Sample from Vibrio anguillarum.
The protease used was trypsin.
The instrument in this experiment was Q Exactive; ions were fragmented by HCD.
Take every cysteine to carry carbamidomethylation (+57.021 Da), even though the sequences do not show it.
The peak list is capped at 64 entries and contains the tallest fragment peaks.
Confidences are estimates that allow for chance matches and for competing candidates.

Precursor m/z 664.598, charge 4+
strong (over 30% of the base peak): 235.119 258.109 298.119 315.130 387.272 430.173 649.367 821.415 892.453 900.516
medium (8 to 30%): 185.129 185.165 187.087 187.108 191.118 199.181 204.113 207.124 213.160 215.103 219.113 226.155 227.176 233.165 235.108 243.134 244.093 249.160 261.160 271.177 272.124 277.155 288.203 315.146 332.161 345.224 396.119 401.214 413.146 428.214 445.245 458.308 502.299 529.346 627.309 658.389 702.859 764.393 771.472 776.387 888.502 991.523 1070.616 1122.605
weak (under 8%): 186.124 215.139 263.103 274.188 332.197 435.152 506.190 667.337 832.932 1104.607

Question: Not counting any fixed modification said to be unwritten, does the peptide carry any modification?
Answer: No, there is none to report.

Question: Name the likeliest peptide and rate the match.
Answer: WQDPHPKPAYLFALVAGDFDVLR
How sure: 0.99

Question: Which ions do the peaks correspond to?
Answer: 185.129 internal-AL | 185.165 internal-LV-CO | 187.108 internal-DV-CO | 191.118 internal-FA-CO | 207.124 internal-PH-CO | 213.160 internal-LV | 215.103 internal-DV | 219.113 internal-FA | 226.155 internal-PK | 233.165 internal-LF-CO | 235.108 internal-AY | 235.119 internal-PH | 244.093 internal-QD | 249.160 internal-YL-CO | 261.160 internal-LF | 263.103 internal-DF | 271.177 y_2-NH3 | 277.155 internal-YL | 288.203 y_2 | 298.119 b_2-NH3 | 315.146 b_2 | 332.161 internal-PAY | 332.197 internal-LFA | 387.272 y_3 | 413.146 b_3-NH3 | 430.173 b_3 | 435.152 internal-GDFD | 445.245 internal-PAYL | 502.299 y_4 | 649.367 y_5 | 667.337 b_11++ | 764.393 y_6 | 776.387 b_13++ | 821.415 y_7 | 832.932 b_14++ | 892.453 y_8 | 991.523 y_9 | 1104.607 y_10

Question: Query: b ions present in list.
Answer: b2, b3, b11, b13 and b14.